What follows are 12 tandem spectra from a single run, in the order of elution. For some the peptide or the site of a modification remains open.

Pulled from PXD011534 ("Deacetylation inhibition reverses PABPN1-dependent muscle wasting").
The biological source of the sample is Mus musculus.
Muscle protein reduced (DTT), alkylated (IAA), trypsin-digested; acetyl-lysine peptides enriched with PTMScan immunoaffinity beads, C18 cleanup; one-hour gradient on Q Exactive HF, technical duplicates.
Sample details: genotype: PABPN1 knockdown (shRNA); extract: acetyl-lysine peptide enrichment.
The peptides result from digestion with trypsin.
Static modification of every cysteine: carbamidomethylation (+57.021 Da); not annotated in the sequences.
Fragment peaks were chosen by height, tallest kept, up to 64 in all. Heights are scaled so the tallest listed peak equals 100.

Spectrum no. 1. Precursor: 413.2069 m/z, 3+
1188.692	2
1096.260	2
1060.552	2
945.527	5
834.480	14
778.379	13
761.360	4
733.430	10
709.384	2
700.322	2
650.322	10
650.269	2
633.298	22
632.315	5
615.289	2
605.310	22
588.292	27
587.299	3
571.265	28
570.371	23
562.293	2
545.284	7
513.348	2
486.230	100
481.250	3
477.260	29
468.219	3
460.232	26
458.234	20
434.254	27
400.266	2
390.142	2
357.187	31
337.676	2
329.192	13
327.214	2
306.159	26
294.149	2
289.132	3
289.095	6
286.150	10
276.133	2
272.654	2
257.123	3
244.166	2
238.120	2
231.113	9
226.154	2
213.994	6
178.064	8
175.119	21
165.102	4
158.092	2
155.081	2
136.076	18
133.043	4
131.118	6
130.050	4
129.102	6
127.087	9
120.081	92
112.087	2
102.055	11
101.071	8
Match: REAEFQK[+42.0106]MR isolated at M+1, 0.80; or REAEFQ[+0.9840]K[+42.0106]MR, 0.10
Measured neutral mass: 1236.599 Da (M+1 peak)
Ion assignments under the best match: 175.119 [y1]; 306.159 [y2]; 286.150 [b2]; 357.187 [b3]; 486.230 [b4]; 633.298 [b5]; 761.360 [b6]; 158.092 [y1-NH3]; 289.132 [y2-NH3]; 587.299 [y4-NH3]; 294.149 [y4-NH3²⁺]; 468.219 [b4-H2O]; 615.289 [b5-H2O]; 329.192 [a3]; 458.234 [a4]; 276.133 [internal FQ]; 101.071 [imm. Q]; 102.055 [imm. E]; 112.087 [imm. R-NH3]; 120.081 [imm. F]

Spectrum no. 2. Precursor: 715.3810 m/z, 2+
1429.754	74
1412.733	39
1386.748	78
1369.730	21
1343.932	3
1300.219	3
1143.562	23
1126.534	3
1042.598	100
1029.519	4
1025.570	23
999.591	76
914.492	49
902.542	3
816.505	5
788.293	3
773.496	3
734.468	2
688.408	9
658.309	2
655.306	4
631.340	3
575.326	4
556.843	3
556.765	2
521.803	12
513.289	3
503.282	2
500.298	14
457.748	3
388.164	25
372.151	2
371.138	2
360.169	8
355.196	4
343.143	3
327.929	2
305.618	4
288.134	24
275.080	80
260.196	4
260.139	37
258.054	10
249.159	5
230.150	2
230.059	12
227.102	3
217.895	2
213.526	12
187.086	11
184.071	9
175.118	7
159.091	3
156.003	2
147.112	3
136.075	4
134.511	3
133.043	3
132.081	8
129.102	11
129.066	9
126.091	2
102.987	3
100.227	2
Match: CNLPEKLQK[+43.0058]TR, 0.70
Measured neutral mass: 1428.747 Da
Ion assignments: 175.118 [y1]; 575.326 [y4]; 688.408 [y5]; 816.505 [y6]; 1042.598 [y8]; 521.803 [y8²⁺]; 275.080 [b2]; 388.164 [b3]; 1025.570 [y8-NH3]; 513.289 [y8-NH3²⁺]; 258.054 [b2-NH3]; 371.138 [b3-NH3]; 133.043 [a1]; 360.169 [a3]; 1429.754 [prec]; 355.196 [internal PEK]

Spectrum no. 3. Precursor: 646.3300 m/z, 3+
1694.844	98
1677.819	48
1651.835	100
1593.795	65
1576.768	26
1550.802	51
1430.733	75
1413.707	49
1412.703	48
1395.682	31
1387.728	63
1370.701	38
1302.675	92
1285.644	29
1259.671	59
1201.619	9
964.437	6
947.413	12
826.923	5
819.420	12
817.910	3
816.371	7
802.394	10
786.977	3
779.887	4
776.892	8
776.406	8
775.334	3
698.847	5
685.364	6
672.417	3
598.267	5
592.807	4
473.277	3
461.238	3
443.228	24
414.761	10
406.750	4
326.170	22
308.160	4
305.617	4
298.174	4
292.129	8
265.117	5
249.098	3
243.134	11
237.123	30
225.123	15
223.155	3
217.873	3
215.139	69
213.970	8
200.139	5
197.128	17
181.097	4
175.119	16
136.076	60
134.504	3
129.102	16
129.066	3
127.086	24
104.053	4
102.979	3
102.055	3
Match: ELTYQTEEDRK[+43.0058]NVLR, 0.70
Measured neutral mass: 1935.968 Da
Ion assignments: 175.119 [y1]; 672.417 [y5]; 414.761 [y6²⁺]; 1201.619 [y9]; 1302.675 [y10]; 1430.733 [y11]; 1593.795 [y12]; 1694.844 [y13]; 243.134 [b2]; 592.807 [y9-NH3²⁺]; 1285.644 [y10-NH3]; 1413.707 [y11-NH3]; 1576.768 [y12-NH3]; 1677.819 [y13-NH3]; 225.123 [b2-H2O]; 326.170 [b3-H2O]; 102.055 [a1]; 215.139 [a2]; 237.123 [internal TY-CO]; 265.117 [internal TY]; 292.129 [internal YQ]; 136.076 [imm. Y]

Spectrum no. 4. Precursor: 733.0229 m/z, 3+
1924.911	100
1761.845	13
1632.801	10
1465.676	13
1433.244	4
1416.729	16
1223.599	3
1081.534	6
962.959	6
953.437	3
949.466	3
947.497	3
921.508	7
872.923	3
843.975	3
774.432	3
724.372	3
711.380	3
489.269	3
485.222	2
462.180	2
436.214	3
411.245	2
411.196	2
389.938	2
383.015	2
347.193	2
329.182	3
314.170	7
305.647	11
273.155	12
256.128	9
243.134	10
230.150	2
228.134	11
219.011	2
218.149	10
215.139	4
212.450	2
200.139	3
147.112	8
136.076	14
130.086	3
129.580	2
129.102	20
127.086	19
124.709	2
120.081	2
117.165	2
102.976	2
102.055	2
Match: TK[+42.0106]YETDAIQRTEELEEAK isolated at M+1, 0.90
Cleavages seen: 7 of 17
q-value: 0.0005
Measured neutral mass: 2196.047 Da (M+1 peak)
Order not fixed by the main ion series: T1-K2, T5-D6, A7-E15
Ion assignments: 147.112 [y1]; 218.149 [y2]; 347.193 [y3]; 1416.729 [y12]; 1632.801 [y14]; 1761.845 [y15]; 1924.911 [y16]; 962.959 [y16²⁺]; 129.102 [y1-H2O]; 130.086 [y1-NH3]; 200.139 [y2-H2O]; 329.182 [y3-H2O]; 215.139 [internal EL-CO]; 243.134 [internal EL]; 102.055 [imm. E]; 136.076 [imm. Y]

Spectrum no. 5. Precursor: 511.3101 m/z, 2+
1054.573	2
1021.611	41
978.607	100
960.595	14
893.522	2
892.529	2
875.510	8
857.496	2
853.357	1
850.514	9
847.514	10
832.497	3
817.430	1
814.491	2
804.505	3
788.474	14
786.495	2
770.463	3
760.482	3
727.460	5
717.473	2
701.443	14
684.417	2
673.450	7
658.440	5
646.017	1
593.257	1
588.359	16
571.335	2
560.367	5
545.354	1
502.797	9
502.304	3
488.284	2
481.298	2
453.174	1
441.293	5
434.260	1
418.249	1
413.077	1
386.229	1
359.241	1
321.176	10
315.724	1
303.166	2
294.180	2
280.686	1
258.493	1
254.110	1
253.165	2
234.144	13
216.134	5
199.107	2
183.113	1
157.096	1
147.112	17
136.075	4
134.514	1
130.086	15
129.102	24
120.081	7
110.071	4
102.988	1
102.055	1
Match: RLK[+43.0058]FLSSK, 0.90
Cleavages seen: 5 of 7
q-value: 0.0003
Source protein: AMP deaminase 1 (Ampd1, Q3V1D3)
Measured neutral mass: 1020.606 Da
Order not fixed by the main ion series: R1-K3
Ion assignments: 147.112 [y1]; 234.144 [y2]; 321.176 [y3]; 434.260 [y4]; 441.293 [b3]; 588.359 [b4]; 701.443 [b5]; 788.474 [b6]; 875.510 [b7]; 129.102 [y1-H2O]; 130.086 [y1-NH3]; 216.134 [y2-H2O]; 303.166 [y3-H2O]; 253.165 [b2-NH3]; 571.335 [b4-NH3]; 684.417 [b5-NH3]; 770.463 [b6-H2O]; 386.229 [b6-NH3²⁺]; 857.496 [b7-H2O]; 560.367 [a4]; 673.450 [a5]; 760.482 [a6]; 847.514 [a7]; 502.304 [prec-H2O²⁺]; 502.797 [prec-NH3²⁺]; 1021.611 [prec]; 120.081 [imm. F]

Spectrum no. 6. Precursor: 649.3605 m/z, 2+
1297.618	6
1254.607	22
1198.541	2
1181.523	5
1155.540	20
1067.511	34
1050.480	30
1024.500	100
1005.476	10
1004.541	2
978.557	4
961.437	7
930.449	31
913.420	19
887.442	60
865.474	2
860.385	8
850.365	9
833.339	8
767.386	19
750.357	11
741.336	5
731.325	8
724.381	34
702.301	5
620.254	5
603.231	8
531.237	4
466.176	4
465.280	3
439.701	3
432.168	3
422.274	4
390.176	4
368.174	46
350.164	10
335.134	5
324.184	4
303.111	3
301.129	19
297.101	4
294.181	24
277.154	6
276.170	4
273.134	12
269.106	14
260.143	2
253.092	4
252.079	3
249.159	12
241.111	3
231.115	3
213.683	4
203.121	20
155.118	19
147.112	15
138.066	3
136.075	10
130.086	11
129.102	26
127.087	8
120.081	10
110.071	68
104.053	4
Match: no reliable match
Measured neutral mass: 1296.706 Da

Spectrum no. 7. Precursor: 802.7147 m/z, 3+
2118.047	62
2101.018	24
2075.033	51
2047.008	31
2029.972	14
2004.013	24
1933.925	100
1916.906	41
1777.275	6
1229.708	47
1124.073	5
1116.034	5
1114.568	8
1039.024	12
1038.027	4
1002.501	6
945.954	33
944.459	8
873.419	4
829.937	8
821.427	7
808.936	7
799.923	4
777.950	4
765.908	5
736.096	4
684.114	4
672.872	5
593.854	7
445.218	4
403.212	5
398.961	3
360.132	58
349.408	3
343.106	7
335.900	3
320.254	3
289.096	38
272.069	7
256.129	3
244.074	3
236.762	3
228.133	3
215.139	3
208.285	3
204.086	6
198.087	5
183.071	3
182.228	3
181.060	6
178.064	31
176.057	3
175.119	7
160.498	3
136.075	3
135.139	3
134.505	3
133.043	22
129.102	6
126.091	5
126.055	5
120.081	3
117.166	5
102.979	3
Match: unidentified
Measured neutral mass: 2405.122 Da

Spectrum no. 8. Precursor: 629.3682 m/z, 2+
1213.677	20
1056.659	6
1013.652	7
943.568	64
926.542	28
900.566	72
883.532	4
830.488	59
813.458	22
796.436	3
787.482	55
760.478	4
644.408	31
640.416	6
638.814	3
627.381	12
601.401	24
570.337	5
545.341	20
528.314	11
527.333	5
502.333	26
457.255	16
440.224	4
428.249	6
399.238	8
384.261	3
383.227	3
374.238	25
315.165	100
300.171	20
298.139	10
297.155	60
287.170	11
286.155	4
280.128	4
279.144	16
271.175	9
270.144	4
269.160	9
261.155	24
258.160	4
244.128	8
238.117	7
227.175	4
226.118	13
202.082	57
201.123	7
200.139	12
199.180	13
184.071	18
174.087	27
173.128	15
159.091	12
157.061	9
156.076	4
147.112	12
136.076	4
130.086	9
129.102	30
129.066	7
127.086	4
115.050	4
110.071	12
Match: NSILWVK[+43.0058]LNK, 0.90
Cleavages seen: 8 of 9
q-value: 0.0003
Source protein: Titin (Ttn, A2ASS6)
Measured neutral mass: 1256.722 Da
Order not fixed by the main ion series: N1-S2
Ion assignments: 147.112 [y1]; 261.155 [y2]; 374.238 [y3]; 545.341 [y4]; 644.408 [y5]; 830.488 [y6]; 943.568 [y7]; 1056.659 [y8]; 202.082 [b2]; 315.165 [b3]; 428.249 [b4]; 129.102 [y1-H2O]; 130.086 [y1-NH3]; 244.128 [y2-NH3]; 528.314 [y4-NH3]; 627.381 [y5-NH3]; 813.458 [y6-NH3]; 926.542 [y7-NH3]; 184.071 [b2-H2O]; 297.155 [b3-H2O]; 298.139 [b3-NH3]; 174.087 [a2]; 287.170 [a3]; 173.128 [internal SI-CO]; 199.180 [internal IL-CO]; 201.123 [internal SI]; 227.175 [internal IL]; 258.160 [internal WV-CO]; 271.175 [internal VK[+43.0058]]; 286.155 [internal WV]; 300.171 [internal LW]; 384.261 [internal VK[+43.0058]L]; 399.238 [internal LWV]; 457.255 [internal WVK[+43.0058]]; 570.337 [internal LWVK[+43.0058]]; 159.091 [imm. W]

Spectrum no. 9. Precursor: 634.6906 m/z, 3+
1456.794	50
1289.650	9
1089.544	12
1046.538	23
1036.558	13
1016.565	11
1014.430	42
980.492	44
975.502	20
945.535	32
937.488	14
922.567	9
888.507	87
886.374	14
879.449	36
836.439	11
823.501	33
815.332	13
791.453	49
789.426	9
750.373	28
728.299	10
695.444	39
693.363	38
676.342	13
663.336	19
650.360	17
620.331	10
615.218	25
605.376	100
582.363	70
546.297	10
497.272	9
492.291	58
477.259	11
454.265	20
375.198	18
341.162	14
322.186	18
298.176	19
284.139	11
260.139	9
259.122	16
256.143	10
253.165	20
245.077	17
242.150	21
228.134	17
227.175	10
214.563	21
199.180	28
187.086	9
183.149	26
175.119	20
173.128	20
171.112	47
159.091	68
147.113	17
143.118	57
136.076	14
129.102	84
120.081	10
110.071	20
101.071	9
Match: LKGSPVIQVTWFK[+43.0058]NNK, 0.90
Cleavages seen: 10 of 15
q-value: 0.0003
Source protein: Titin (Ttn, A2ASS6)
Measured neutral mass: 1901.050 Da
Order not fixed by the main ion series: L1-P5
Ion assignments: 147.113 [y1]; 375.198 [y3]; 546.297 [y4]; 693.363 [y5]; 879.449 [y6]; 980.492 [y7]; 242.150 [b5²⁺]; 582.363 [b6]; 695.444 [b7]; 823.501 [b8]; 922.567 [b9]; 129.102 [y1-H2O]; 676.342 [y5-NH3]; 101.071 [imm. Q]; 120.081 [imm. F]; 159.091 [imm. W]

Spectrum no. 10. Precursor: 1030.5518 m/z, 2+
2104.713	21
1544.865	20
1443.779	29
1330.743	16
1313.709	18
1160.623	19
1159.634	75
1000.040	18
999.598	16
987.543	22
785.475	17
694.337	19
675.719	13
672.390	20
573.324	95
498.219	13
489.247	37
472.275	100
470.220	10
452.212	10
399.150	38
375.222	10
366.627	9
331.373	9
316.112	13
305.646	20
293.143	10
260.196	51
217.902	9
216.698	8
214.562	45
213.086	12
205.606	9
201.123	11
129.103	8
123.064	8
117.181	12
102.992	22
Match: EGETVTLK[+42.0106]CTLLVTPDLK isolated at M+1, 0.99
Cleavages seen: 9 of 17
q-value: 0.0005
Source protein: Myomesin 2 (Myom2, Q14BI5)
Measured neutral mass: 2059.089 Da (M+1 peak)
Order not fixed by the main ion series: E1-E3, T4-K8, T10-L11, L17-K18
Ion assignments: 260.196 [y2]; 375.222 [y3]; 472.275 [y4]; 573.324 [y5]; 672.390 [y6]; 785.475 [y7]; 999.598 [y9]; 1159.634 [y10]; 316.112 [b3]; 129.103 [y1-H2O]; 399.150 [b4-H2O]; 498.219 [b5-H2O]; 201.123 [internal TV]; 213.086 [internal PD]

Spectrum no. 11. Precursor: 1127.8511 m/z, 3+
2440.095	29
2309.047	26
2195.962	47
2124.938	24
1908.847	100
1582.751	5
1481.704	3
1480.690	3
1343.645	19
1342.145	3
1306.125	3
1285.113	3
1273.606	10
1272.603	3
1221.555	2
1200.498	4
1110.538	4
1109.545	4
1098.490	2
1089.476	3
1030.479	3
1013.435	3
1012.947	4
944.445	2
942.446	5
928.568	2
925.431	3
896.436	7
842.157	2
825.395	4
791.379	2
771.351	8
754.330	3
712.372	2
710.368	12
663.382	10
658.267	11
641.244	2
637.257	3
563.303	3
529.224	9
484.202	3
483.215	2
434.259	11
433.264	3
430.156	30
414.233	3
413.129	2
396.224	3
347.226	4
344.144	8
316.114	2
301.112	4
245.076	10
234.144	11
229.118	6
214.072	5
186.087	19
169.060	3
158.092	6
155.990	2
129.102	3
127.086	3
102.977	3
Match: NADEVELK[+42.0106]MIATDPDDTHAYNVADFESLSK isolated at M+1, 0.99
Cleavages seen: 23 of 29
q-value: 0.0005
Source protein: Collagen alpha-1(XII) chain (Col12a1, Q60847)
Measured neutral mass: 3380.531 Da (M+1 peak)
Order not fixed by the main ion series: N1-A2, T12-D13, P14-D16, N21-V22, S29-K30
Ion assignments: 234.144 [y2]; 347.226 [y3]; 434.259 [y4]; 563.303 [y5]; 710.368 [y6]; 825.395 [y7]; 896.436 [y8]; 1109.545 [y10]; 1272.603 [y11]; 1343.645 [y12]; 1480.690 [y13]; 791.379 [y14²⁺]; 1908.847 [y17]; 2124.938 [y19]; 2195.962 [y20]; 1098.490 [y20²⁺]; 2309.047 [y21]; 2440.095 [y22]; 186.087 [b2]; 301.112 [b3]; 430.156 [b4]; 529.224 [b5]; 658.267 [b6]; 771.351 [b7]; 129.102 [y1-H2O]; 1089.476 [y20-H2O²⁺]; 169.060 [b2-NH3]; 413.129 [b4-NH3]; 641.244 [b6-NH3]; 754.330 [b7-NH3]; 158.092 [a2]; 229.118 [internal EV]; 245.076 [internal DE]; 316.114 [internal ADE]; 344.144 [internal DEV]; 637.257 [internal PDDTHA]; 1273.606 [y11 13C]; 1481.704 [y13 13C]

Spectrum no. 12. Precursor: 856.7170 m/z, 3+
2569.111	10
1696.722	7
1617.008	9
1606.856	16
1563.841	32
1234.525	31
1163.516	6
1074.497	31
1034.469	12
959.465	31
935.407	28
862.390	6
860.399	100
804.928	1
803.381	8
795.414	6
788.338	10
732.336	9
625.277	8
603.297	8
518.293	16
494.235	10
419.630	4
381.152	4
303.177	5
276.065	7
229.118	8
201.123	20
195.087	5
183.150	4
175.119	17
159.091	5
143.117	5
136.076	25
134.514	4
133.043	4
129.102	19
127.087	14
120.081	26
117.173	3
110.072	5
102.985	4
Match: GHEGIMYFVEK[+42.0106]CDVGAENWQR isolated at M+1, 0.99
Cleavages seen: 17 of 20
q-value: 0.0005
Source protein: Myomesin-1 (Myom1, Q62234)
Measured neutral mass: 2567.129 Da (M+1 peak)
Order not fixed by the main ion series: G1-H2, E3-G4, N18-W19
Ion assignments: 175.119 [y1]; 303.177 [y2]; 603.297 [y4]; 732.336 [y5]; 803.381 [y6]; 860.399 [y7]; 959.465 [y8]; 1074.497 [y9]; 1234.525 [y10]; 195.087 [b2]; 381.152 [b4]; 494.235 [b5]; 625.277 [b6]; 788.338 [b7]; 935.407 [b8]; 1034.469 [b9]; 1163.516 [b10]; 201.123 [internal VE-CO]; 229.118 [internal VE]; 276.065 [internal CD]; 110.072 [imm. H]; 120.081 [imm. F]; 133.043 [imm. C(cam)]; 136.076 [imm. Y]; 143.117 [imm. K(ac)]; 159.091 [imm. W]